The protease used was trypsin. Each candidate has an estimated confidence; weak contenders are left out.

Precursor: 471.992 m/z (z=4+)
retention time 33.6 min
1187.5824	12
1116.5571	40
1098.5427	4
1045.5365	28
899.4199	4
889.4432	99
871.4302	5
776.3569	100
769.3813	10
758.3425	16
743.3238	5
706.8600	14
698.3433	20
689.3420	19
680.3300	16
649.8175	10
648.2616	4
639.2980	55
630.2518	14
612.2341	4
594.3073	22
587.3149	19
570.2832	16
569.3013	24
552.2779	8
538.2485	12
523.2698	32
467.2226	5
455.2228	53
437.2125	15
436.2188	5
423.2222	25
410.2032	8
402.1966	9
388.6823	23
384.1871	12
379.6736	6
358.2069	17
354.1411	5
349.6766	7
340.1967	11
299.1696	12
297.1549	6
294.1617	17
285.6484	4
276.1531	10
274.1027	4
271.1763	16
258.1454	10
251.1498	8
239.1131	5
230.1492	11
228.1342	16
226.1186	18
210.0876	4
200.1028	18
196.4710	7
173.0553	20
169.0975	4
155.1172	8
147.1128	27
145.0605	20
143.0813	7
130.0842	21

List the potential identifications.
#1 N[Deamidated]GTKAPQAAGVIHTDFEK	almost certain

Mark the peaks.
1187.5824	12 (?)
1116.5571	40 (y_10)
1098.5427	4 (y_10-H2O)
1045.5365	28 (y_9)
899.4199	4 (?)
889.4432	99 (y_7)
871.4302	5 (y_7-H2O)
776.3569	100 (y_6)
769.3813	10 (b_8)
758.3425	16 (y_6-H2O)
743.3238	5 (?)
706.8600	14 (y_13++)
698.3433	20 (b_7)
689.3420	19 (?)
680.3300	16 (b_7-H2O)
649.8175	10 (y_12-NH3++)
648.2616	4 (?)
639.2980	55 (y_5)
630.2518	14 (?)
612.2341	4 (?)
594.3073	22 (y_11++)
587.3149	19 (?)
570.2832	16 (b_6)
569.3013	24 (?)
552.2779	8 (b_6-H2O)
538.2485	12 (y_4)
523.2698	32 (y_9++)
467.2226	5 (int. IHTD)
455.2228	53 (b_5-H2O)
437.2125	15 (?)
436.2188	5 (y_7-H2O++)
423.2222	25 (y_3)
410.2032	8 (?)
402.1966	9 (b_4)
388.6823	23 (y_6++)
384.1871	12 (b_4-H2O)
379.6736	6 (y_6-H2O++)
358.2069	17 (int. GTKA)
354.1411	5 (int. HTD)
349.6766	7 (b_7++)
340.1967	11 (?)
299.1696	12 (int. AAGV)
297.1549	6 (y_7+++)
294.1617	17 (?)
285.6484	4 (b_6++)
276.1531	10 (y_2)
274.1027	4 (b_3)
271.1763	16 (?)
258.1454	10 (y_2-H2O)
251.1498	8 (int. IH)
239.1131	5 (int. HT)
230.1492	11 (int. TK)
228.1342	16 (int. AGV)
226.1186	18 (int. PQ)
210.0876	4 (?)
200.1028	18 (int. QA)
196.4710	7 (?)
173.0553	20 (b_2)
169.0975	4 (int. AP)
155.1172	8 (?)
147.1128	27 (y_1)
145.0605	20 (a_2)
143.0813	7 (int. AA)
130.0842	21 (y_1-NH3)

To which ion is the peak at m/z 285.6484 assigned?
m/z 285.6484, ion b_6++, the first 6 residues (NGTKAP), charge 2+.

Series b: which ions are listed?
b2, b3, b4, b6, b7 and b8.

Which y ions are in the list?
y1, y2, y3, y4, y5, y6, y7, y9, y10, y11 and y13.